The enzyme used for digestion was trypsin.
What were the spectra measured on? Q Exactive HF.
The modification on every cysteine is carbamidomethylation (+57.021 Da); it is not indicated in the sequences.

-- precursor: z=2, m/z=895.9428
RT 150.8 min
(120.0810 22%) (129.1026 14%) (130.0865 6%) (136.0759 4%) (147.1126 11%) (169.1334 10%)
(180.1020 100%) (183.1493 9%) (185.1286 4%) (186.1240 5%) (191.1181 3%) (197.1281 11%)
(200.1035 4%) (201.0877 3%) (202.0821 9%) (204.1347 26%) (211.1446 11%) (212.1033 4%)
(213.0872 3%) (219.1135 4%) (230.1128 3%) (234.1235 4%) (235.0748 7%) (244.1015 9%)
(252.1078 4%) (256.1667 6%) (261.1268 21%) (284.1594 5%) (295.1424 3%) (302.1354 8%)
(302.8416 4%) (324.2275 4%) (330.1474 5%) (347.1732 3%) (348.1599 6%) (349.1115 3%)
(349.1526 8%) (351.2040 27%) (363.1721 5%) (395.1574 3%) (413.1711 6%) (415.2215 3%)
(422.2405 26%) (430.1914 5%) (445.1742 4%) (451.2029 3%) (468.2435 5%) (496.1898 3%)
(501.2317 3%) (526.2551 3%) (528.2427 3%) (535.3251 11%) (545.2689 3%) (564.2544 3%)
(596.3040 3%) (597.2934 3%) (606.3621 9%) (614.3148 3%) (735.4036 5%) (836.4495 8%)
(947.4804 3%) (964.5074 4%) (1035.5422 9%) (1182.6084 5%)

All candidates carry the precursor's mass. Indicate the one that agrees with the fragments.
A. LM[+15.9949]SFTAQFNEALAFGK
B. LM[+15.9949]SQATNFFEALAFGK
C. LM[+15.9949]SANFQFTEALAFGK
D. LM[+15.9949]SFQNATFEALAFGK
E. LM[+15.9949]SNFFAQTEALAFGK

Final answer: E, LM[+15.9949]SNFFAQTEALAFGK.

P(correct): 0.99
Explained peaks: immonium F = 120.0810 | y1-H2O = 129.1026 | y1-NH3 = 130.0865 | y1 = 147.1126 | y2-H2O = 186.1240 | b2-CH4SO = 197.1281 | y2 = 204.1347 | internal ALA = 256.1667 | b2 = 261.1268 | b3-CH4SO = 284.1594 | internal TEA = 302.1354 | b3-H2O = 330.1474 | internal FAQ = 347.1732 | b3 = 348.1599 | internal SNF = 349.1526 | y3 = 351.2040 | internal TEAL = 415.2215 | y4 = 422.2405 | internal AQTE = 430.1914 | b4-NH3 = 445.1742 | internal M[+15.9949]SNF = 496.1898 | y5 = 535.3251 | b5-CH4SO = 545.2689 | y6 = 606.3621 | y7 = 735.4036 | y8 = 836.4495 | y9-NH3 = 947.4804 | y9 = 964.5074 | y10 = 1035.5422 | y11 = 1182.6084